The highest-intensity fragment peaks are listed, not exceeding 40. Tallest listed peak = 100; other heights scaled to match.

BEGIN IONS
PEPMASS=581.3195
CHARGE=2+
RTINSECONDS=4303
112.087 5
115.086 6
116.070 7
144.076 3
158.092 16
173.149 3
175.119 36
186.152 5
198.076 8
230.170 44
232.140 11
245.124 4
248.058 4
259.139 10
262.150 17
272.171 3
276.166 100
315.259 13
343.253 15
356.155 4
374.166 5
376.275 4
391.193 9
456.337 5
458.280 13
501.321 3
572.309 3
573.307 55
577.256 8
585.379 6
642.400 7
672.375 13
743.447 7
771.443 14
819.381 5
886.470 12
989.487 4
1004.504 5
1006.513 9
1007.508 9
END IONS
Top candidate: [TMT6plex]-IDDVVN[Deamidated]TR, probability 0.98
Chemical formula: C46[13C]4H85N12[15N]O18; Calculated monoisotopic mass: 1160.6240 Da; Mass error: +0.4 ppm; Cleavages seen: 7 of 7; Protein: T-complex protein 1 subunit delta (CCT4, P50991); Neutral mass: 1160.624 Da
Peaks accounted for:
imm(R-NH3): 112.087
y1-NH3+: 158.092
y1+: 175.119
whole tag: 230.170
y2-NH3+: 259.139
y2+: 276.166
a1+: 315.259
b1+: 343.253
y3-NH3+: 374.166
y3+: 391.193
b2+: 458.280
p-H2O++: 572.309
b3+: 573.307
b4+: 672.375
a5+: 743.447
b5+: 771.443
y7+: 819.381
b6+: 886.470

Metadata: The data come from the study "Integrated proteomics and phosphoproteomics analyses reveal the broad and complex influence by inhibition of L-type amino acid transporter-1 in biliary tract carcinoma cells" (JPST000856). In terms of species, the sample is from Homo sapiens. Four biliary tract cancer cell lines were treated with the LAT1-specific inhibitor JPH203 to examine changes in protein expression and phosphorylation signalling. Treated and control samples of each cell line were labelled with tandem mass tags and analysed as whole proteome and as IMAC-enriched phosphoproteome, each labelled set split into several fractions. Sample conditions: strain: KKU-055; material: biliary tract cancer cells; extract: whole proteome. Protease used: trypsin. Spectrometer: Q Exactive.